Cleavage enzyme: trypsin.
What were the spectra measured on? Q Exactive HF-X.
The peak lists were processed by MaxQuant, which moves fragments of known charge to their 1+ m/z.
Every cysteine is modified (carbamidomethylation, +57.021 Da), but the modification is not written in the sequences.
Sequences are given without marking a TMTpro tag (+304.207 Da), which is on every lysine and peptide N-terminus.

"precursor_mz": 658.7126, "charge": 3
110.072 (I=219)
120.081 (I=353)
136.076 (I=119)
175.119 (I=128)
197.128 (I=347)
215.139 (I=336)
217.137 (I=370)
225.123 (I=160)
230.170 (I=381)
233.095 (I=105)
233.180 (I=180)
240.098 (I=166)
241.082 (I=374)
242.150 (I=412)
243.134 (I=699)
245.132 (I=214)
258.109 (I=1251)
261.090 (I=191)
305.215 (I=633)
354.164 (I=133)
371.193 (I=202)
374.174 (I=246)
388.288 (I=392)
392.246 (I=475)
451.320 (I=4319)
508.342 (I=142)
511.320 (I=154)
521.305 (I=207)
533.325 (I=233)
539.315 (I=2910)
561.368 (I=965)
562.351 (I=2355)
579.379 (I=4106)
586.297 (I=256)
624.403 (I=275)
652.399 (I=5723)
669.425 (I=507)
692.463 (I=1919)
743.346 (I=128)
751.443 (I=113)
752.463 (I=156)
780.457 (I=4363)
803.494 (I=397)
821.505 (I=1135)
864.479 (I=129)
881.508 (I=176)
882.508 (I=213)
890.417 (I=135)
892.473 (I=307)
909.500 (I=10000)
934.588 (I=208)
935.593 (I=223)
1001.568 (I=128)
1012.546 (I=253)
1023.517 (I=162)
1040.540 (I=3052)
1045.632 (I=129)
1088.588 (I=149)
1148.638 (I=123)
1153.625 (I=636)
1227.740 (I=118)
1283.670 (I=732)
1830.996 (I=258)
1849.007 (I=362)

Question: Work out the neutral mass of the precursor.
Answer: 1973.116 Da, where the mass equals 3 times (m/z − 1.00728).

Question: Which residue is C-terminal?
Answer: Lysine, symbol K.

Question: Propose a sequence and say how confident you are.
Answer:
1) SFLQEMLEIQK	very strong

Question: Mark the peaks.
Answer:
* 120.081 = Imm-F
* 215.139 = internal LE-CO
* 217.137 = internal ML-CO
* 225.123 = internal LE-H2O
* 233.095 = internal EM-CO
* 240.098 = internal QE-H2O
* 242.150 = internal LQ
* 243.134 = internal LE
* 245.132 = internal ML
* 258.109 = internal QE
* 261.090 = internal EM
* 305.215 = whole tag
* 371.193 = internal LQE
* 374.174 = internal EML
* 392.246 = b1
* 451.320 = y1
* 511.320 = a2
* 521.305 = b2-H2O
* 539.315 = b2
* 561.368 = y2-H2O
* 562.351 = y2-NH3
* 579.379 = y2
* 624.403 = a3
* 652.399 = b3
* 692.463 = y3
* 752.463 = a4
* 780.457 = b4
* 803.494 = y4-H2O
* 821.505 = y4
* 881.508 = a5
* 892.473 = b5-NH3
* 909.500 = b5
* 934.588 = y5
* 935.593 = y5 isotope
* 1012.546 = a6
* 1023.517 = b6-NH3
* 1040.540 = b6
* 1153.625 = b7